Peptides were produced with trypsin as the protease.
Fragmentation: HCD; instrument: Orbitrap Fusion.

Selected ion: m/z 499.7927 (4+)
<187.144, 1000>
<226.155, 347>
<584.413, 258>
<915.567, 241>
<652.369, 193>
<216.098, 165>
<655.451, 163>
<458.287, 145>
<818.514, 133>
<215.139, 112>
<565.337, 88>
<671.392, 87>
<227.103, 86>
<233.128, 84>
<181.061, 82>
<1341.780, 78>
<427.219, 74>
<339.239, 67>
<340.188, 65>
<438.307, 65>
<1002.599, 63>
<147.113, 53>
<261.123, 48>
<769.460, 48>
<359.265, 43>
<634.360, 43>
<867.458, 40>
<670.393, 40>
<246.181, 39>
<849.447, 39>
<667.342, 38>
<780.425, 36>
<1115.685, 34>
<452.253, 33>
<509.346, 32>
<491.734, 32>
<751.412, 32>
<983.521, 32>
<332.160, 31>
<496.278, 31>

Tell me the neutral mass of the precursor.
First m/z − 1.00728, then × 4: 1995.142 Da.

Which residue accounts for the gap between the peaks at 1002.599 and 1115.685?
Observed difference: 113.086. Matching residue: leucine or isoleucine (L/I). Residue mass: 113.084.

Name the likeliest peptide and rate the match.
TISQPKPELSPYAPKIVK
Estimated probability: 0.99

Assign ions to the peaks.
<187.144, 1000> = a2
<226.155, 347> = PK internal
<584.413, 258> = y5
<915.567, 241> = y8
<652.369, 193> = PKPELS internal
<216.098, 165> = SQ internal
<655.451, 163> = y6
<458.287, 145> = y8 2+
<818.514, 133> = y7
<215.139, 112> = b2
<565.337, 88> = PKPEL internal
<671.392, 87> = y12 2+
<227.103, 86> = PE internal
<233.128, 84> = PY-CO internal
<181.061, 82> = unknown
<1341.780, 78> = y12
<427.219, 74> = PELS internal
<339.239, 67> = PKI internal
<340.188, 65> = PEL internal
<438.307, 65> = PKIV internal
<1002.599, 63> = y9
<147.113, 53> = y1
<261.123, 48> = PY internal
<769.460, 48> = unknown
<359.265, 43> = y3
<634.360, 43> = unknown
<867.458, 40> = unknown
<670.393, 40> = PYAPKI internal
<246.181, 39> = y2
<849.447, 39> = unknown
<667.342, 38> = unknown
<780.425, 36> = unknown
<1115.685, 34> = y10
<452.253, 33> = PKPE internal
<509.346, 32> = unknown
<491.734, 32> = unknown
<751.412, 32> = unknown
<983.521, 32> = unknown
<332.160, 31> = PYA internal
<496.278, 31> = unknown